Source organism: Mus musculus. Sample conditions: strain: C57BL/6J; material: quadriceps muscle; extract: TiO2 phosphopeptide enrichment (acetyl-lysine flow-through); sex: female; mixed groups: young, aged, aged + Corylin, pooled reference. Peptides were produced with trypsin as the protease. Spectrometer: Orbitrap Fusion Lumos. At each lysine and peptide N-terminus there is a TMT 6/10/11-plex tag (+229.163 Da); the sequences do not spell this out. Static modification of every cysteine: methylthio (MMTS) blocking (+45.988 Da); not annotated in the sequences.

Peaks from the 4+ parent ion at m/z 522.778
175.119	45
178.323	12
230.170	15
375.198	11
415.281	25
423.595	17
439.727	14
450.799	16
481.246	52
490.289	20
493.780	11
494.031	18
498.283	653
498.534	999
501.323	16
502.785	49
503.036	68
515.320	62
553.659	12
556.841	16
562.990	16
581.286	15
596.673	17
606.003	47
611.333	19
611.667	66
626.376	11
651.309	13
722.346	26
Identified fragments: y1 +R 175.119, y3 +AE 375.198, y5 +EF 651.309, y6 +A 722.346, y7++ +R 439.727, b3++ +LKE 415.281, b4++ +A 450.799, b5++ +E 515.320, y8-H3PO4++ 481.246, y10-H3PO4++ 581.286, b6-H3PO4++ 556.841, parent-H3PO4++++ 498.283, whole tag 230.170, parent-H3PO4++++ isotope 498.534
Proposed peptide: LKEAET(ph)RAEFAER
Estimated probability: 0.99
Modified residues: phosphorylation on T6; Intensity explained: 83%; Bond coverage: 8 of 12; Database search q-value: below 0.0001; Order not fixed by the main ion series: L1-E3, E9-F10, A11-E12